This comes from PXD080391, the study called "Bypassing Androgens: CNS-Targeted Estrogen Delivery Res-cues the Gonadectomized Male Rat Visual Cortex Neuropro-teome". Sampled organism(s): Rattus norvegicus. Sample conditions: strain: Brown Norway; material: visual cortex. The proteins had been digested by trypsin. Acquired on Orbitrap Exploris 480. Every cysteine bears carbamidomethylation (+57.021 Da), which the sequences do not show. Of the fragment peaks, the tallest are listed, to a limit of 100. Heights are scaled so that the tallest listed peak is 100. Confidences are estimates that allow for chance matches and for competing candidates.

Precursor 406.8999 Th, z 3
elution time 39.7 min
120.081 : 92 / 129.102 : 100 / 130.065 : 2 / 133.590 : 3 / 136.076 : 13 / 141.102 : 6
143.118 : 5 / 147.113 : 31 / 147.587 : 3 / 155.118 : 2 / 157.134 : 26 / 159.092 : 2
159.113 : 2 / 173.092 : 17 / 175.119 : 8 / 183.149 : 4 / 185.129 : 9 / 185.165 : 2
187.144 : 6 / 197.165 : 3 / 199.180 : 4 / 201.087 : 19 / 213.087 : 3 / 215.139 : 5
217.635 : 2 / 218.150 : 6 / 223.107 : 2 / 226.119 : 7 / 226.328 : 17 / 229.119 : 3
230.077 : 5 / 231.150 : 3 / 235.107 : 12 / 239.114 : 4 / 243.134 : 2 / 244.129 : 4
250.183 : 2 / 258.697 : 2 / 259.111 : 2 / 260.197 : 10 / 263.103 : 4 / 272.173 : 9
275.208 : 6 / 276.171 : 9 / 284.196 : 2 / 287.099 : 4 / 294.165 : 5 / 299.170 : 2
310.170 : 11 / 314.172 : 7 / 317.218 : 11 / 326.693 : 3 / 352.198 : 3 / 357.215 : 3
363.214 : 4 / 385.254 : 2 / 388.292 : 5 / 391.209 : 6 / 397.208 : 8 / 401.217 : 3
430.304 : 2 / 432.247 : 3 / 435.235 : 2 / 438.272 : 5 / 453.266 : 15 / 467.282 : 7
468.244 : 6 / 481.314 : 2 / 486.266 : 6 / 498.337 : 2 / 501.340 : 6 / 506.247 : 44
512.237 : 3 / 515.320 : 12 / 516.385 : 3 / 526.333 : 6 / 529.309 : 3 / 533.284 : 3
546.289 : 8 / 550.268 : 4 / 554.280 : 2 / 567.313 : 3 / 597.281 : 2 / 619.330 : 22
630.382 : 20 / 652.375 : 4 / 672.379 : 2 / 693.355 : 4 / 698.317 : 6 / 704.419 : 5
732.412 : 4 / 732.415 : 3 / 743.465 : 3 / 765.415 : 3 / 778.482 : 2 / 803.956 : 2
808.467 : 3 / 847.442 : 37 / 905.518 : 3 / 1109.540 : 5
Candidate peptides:
#1 AELPGVHPLASK | confident
Theoretical neutral mass: 1217.6768 Da | Mass error: +0.9 ppm | Protein match: Uridine 5'-monophosphate synthase (Umps, A0ABK0M2N2) | Precursor neutral mass: 1217.678 Da | Order taken from the database: A1-E2, L9-S11
Interpreted peaks: 129.10 (y1-H2O) | 147.11 (y1) | 173.09 (a2) | 201.09 (b2) | 314.17 (b3) | 326.69 (y6++) | 401.22 (b8++) | 453.27 (y9++) | 468.24 (b5) | 515.32 (y5) | 567.31 (b6) | 652.38 (y6) | 808.47 (y8) | 905.52 (y9)
Likely co-fragmented peptide: HRPDLIDFDKLKK (4+), giving 275.21 (y2) | 294.17 (b2) | 388.29 (y3) | 506.25 (b4) | 516.39 (y4) | 619.33 (b5) | 732.42 (b6) | 778.48 (y6) | 847.44 (b7) | 1109.54 (b9)